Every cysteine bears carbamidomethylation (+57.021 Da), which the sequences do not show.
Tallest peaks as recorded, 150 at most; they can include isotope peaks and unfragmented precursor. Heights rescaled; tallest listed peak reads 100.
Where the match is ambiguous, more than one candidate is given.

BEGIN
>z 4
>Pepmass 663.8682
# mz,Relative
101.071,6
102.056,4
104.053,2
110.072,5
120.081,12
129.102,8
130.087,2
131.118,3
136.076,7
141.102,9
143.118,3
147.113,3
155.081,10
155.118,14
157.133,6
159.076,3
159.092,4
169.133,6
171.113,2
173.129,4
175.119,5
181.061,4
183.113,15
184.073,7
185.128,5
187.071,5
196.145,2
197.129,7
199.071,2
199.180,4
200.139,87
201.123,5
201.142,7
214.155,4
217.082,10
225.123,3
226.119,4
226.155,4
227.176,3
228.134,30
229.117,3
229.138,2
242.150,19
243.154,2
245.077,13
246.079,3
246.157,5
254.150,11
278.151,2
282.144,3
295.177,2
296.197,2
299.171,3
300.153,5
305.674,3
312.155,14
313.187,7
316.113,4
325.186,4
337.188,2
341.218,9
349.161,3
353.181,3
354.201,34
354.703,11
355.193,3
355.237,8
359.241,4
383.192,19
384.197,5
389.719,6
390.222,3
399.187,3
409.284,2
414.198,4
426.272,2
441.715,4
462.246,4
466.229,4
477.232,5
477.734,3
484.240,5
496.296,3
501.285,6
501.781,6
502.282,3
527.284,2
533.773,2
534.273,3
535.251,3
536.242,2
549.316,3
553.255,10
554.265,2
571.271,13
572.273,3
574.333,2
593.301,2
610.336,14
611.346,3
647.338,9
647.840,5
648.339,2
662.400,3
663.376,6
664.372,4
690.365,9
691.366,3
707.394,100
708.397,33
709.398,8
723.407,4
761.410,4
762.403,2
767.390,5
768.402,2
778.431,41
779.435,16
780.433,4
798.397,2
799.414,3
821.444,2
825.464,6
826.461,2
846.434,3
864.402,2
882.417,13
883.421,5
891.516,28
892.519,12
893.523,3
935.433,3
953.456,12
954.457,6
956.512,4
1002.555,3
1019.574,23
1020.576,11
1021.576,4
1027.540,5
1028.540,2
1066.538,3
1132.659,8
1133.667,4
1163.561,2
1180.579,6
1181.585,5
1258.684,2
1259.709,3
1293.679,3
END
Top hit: NIPGVETSPVDALNLLQLAPGGHLGR(+14.02)
Chance of being right: 0.70
Next best: something unlisted 0.30
Assignments: immonium Q (101.071), immonium E (102.056), immonium H (110.072), internal LG-CO (143.118), internal PG (155.081), internal AL-CO (157.133), internal DA-CO (159.076), internal PV-CO (169.133), internal LG (171.113), internal AL (185.128), internal DA (187.071), internal PV (197.129), internal LL-CO (199.180), a2 (200.139), internal VE-CO (201.123), a2 isotope (201.142), internal LQ-CO (214.155), internal APG (226.119), internal LL (227.176), b2 (228.134), internal VE (229.117), b2 isotope (229.138), internal LQ (242.150), internal LQ isotope (243.154), y2 (246.157), internal PGV (254.150), internal ALN (299.171), internal DAL (300.153), y6²⁺ (305.674), internal PVD (312.155), internal QLA (313.187), b3 (325.186), internal LNL (341.218), internal PGGH (349.161), y7²⁺ (354.201), y7²⁺ isotope (354.703), y3 (359.241), internal PGVE (383.192), internal PGVE isotope (384.197), y8²⁺ (389.719), y8²⁺ isotope (390.222), internal SPVD (399.187), internal DALN (414.198), internal LQLA (426.272), internal PGGHL (462.246), internal PGVET (484.240), y4 (496.296), y10-NH3²⁺ (501.781), y10-NH3²⁺ isotope (502.282), internal PGVETS (571.271), internal PGVETS isotope (572.273), y6 (610.336), y7-NH3 (690.365), y7-NH3 isotope (691.366), y7 (707.394), y7 isotope (708.397), y7 2nd isotope (709.398), y8-NH3 (761.410), y8 (778.431), y8 isotope (779.435), y8 2nd isotope (780.433), b8 (798.397), y9 (891.516), y9 isotope (892.519), y9 2nd isotope (893.523), y10-NH3 (1002.555), y10 (1019.574), y10 isotope (1020.576), y10 2nd isotope (1021.576), y11 (1132.659), y11 isotope (1133.667), b12-NH3 (1163.561), b12 (1180.579), b12 isotope (1181.585), b13 (1293.679)

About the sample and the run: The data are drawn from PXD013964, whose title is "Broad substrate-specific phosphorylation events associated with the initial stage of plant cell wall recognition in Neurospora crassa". Source species: Neurospora crassa. Recorded for this sample: strain: FGSC 2489; genotype: wild type; medium: Vogel's salts, pre-grown on 2% sucrose; treatment: glucomannodextrins; dose: 2 mM; time: 2 minute. Digestion: trypsin. The mass spectrometer was Q Exactive.